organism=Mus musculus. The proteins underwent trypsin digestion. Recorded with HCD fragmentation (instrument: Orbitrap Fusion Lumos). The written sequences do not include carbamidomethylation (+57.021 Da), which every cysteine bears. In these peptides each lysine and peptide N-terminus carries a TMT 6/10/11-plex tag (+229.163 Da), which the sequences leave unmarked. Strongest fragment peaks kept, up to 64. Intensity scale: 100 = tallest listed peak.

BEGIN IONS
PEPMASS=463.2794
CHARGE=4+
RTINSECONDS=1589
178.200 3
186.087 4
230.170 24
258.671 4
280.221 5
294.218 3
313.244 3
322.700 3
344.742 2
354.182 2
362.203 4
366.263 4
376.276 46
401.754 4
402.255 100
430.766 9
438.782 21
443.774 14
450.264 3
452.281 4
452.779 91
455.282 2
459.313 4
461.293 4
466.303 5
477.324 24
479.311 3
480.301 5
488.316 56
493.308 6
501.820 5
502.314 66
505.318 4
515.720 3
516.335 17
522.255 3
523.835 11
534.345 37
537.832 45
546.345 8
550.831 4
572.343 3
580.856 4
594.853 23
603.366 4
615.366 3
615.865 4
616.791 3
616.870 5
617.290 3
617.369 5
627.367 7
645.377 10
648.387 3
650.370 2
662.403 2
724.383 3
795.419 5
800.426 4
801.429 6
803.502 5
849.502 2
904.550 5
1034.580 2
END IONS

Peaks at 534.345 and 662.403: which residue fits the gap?
Between the peaks lies a gap of 128.058, matching glutamine (Q), for which the residue mass is 128.059.

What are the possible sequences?
KTDTVANQGTK
Confidence: 0.99

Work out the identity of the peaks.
{"402.255": "b3^2+", "452.779": "b4^2+", "502.314": "b5^2+", "376.276": "y1", "537.832": "b6^2+", "534.345": "y3", "230.170": "tag ion", "477.324": "y2", "594.853": "b7^2+", "516.335": "y3-H2O", "443.774": "b4-H2O^2+", "645.377": "y4-NH3", "493.308": "b5-H2O^2+", "904.550": "b4", "617.369": "prec^3+", "803.502": "b3", "258.671": "y3-H2O^2+", "459.313": "y2-H2O", "186.087": "int(AN)", "322.700": "y4-H2O^2+", "294.218": "b1^2+", "344.742": "b2^2+", "662.403": "y4", "650.370": "b8-NH3^2+"}

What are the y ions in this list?
y1, y2, y3 and y4.